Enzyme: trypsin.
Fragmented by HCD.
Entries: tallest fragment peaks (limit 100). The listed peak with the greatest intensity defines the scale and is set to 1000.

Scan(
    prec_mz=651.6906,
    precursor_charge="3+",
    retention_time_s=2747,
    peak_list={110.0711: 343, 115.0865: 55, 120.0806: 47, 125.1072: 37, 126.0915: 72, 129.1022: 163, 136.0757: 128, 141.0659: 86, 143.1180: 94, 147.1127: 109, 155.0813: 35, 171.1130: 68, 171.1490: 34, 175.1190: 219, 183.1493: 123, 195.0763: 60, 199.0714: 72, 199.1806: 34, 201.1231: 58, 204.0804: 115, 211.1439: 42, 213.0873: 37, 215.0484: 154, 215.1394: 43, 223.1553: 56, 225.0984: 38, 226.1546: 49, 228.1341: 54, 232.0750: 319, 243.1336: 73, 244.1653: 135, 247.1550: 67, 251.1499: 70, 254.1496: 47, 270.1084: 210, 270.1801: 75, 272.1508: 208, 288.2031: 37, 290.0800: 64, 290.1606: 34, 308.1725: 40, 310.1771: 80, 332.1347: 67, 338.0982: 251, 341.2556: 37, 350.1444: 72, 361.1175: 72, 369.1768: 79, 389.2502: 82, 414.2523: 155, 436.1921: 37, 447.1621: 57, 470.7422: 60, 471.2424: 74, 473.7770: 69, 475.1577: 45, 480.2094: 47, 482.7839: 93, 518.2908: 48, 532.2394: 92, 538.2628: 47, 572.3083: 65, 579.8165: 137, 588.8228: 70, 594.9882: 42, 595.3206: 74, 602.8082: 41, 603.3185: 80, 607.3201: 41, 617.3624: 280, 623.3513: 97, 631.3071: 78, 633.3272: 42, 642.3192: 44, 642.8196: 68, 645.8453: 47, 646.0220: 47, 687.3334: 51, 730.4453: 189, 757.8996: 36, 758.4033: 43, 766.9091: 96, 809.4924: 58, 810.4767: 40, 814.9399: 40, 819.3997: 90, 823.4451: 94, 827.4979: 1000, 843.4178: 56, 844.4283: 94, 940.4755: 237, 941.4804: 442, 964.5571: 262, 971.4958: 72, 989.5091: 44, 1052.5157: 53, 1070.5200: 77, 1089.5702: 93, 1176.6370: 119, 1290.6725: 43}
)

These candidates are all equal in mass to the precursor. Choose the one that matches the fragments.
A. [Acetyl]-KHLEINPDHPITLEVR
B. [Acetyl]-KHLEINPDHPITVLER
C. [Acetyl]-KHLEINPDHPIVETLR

Option C.

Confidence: 0.99
Peak labels: Imm-H = 110.0711 | a1 = 143.1180 | b1 = 171.1130 | y1 = 175.1190 | internal-PI-CO = 183.1493 | internal-PI = 211.1439 | internal-PD = 213.0873 | internal-TL = 215.1394 | internal-HL-CO = 223.1553 | internal-IN = 228.1341 | internal-LE = 243.1336 | internal-HL = 251.1499 | y2 = 288.2031 | b2-H2O = 290.1606 | b2 = 308.1725 | internal-PDH = 350.1444 | y3 = 389.2502 | y7++ = 414.2523 | y8-H2O++ = 473.7770 | y8++ = 482.7839 | y4 = 518.2908 | y10-H2O++ = 579.8165 | y10++ = 588.8228 | y15+++ = 594.9882 | y15+++ isotope = 595.3206 | y5 = 617.3624 | y11++ = 645.8453 | y6 = 730.4453 | y13-H2O++ = 757.8996 | y13-H2O++ isotope = 758.4033 | y13++ = 766.9091 | y7-H2O = 809.4924 | y7-NH3 = 810.4767 | y14-NH3++ = 814.9399 | y14++ = 823.4451 | y7 = 827.4979 | y8 = 964.5571 | b8-H2O = 971.4958 | b8 = 989.5091 | y10 = 1176.6370 | y11 = 1290.6725